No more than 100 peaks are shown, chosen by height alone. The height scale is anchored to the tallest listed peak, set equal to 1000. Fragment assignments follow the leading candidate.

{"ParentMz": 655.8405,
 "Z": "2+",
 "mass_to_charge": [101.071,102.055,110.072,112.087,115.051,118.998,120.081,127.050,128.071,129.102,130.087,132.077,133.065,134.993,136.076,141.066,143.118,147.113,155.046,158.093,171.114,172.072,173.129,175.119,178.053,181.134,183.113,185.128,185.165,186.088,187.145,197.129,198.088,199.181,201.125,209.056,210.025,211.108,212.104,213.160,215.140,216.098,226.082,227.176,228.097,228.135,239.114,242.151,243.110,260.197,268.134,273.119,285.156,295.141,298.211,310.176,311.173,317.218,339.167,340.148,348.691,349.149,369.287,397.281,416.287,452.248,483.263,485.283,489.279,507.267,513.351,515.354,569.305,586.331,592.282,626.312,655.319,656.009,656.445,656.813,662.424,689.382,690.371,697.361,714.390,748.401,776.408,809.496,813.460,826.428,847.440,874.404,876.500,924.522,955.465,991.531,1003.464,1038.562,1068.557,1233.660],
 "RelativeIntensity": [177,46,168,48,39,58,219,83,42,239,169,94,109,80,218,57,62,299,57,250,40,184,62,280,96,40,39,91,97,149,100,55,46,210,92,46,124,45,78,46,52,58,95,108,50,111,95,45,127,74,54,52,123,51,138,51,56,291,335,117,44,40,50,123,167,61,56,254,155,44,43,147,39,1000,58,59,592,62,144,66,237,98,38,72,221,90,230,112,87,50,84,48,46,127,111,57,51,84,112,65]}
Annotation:
| m/z | ion |
|---|---|
| 147.113 | y_1 |
| 260.197 | y_2 |
| 317.218 | y_3 |
| 416.287 | y_4 |
| 515.354 | y_5 |
| 662.424 | y_6 |
| 809.496 | y_7 |
| 924.522 | y_8 |
| 1038.562 | y_9 |
| 172.072 | b_2 |
| 273.119 | b_3 |
| 129.102 | y_1-18 |
| 130.087 | y_1-17 |
| 155.046 | b_2-17 |
| 120.081 | immonium F |
Potential peptides:
1. GNTNDFFVVGLK	confident, 99%
PTMs: none
Chemical formula: C60H91N15O18
Calculated mass: 1309.6667 Da
Taxon: Saccharomyces cerevisiae
Neutral mass: 1309.666 Da

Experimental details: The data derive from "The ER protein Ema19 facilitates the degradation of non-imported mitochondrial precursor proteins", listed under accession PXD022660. Species in the dataset: Chlamydomonas reinhardtii and Saccharomyces cerevisiae. Recorded for this sample: material: cell lysate; medium: full medium with 2% glucose; extract: GFP-Trap co-immunoprecipitation, on-bead tryptic digest. The protein sample was treated with trypsin for digestion. Instrument used: Q Exactive HF. Charge deconvolution was applied to those fragments whose charge was readable.